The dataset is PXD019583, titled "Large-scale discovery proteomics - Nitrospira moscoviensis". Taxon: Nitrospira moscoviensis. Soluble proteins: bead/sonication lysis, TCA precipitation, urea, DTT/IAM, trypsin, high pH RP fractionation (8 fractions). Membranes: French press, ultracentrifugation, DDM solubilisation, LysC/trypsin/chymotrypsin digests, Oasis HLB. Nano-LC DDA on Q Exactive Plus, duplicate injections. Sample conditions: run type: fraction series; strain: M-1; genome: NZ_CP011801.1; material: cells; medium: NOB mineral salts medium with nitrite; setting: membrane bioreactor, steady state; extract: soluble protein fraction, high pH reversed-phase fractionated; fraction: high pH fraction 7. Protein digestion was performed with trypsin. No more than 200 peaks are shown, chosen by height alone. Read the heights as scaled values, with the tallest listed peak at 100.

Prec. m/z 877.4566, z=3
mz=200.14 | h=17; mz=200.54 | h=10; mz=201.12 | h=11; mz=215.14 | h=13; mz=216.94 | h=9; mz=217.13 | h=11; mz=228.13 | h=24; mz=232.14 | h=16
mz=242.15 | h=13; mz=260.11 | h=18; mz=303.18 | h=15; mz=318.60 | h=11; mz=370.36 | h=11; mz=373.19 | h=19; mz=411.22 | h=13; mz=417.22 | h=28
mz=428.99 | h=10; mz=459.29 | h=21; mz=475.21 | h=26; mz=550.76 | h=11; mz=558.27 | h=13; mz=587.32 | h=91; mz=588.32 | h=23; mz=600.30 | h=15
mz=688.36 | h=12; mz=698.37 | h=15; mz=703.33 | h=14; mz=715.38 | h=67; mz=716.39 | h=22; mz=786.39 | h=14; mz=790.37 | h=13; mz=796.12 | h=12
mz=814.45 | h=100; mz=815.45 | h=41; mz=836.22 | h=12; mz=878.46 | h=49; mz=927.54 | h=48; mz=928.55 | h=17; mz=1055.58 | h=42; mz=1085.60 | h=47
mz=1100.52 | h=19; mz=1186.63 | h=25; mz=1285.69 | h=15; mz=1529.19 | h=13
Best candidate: EAKPVYDLDSVQVMQLVQGLNAGR - 0.90
Mods: none
Formula: C114H188N32O37S
Mass error: -2.1 ppm
Matched intensity: 71%
Bond coverage: 11 of 23
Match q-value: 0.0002
Species: Nitrospira moscoviensis
Observed mass: 2629.348 Da
Residues whose order the peaks leave open: E1-Y6, D7-Q12, G19-L20, G23-R24
Matched peaks:
| m/z | ion |
|---|---|
| 232.14 | y2 |
| 303.18 | y3 |
| 417.22 | y4 |
| 587.32 | y6 |
| 715.38 | y7 |
| 814.45 | y8 |
| 927.54 | y9 |
| 1055.58 | y10 |
| 1186.63 | y11 |
| 1285.69 | y12 |
| 688.36 | b6 |
| 1100.52 | b10-H2O |
| 550.76 | b10-H2O^2 |
| 600.30 | b11-H2O^2 |
| 200.14 | internal-AK |
| 228.13 | internal-VQ |
| 242.15 | internal-QL |
| 260.11 | internal-MQ |
| 373.19 | internal-MQL |
| 475.21 | internal-PVYD |
| 703.33 | internal-PVYDLD |
| 588.32 | y6+i |
| 716.39 | y7+i |
| 815.45 | y8+i |
| 928.55 | y9+i |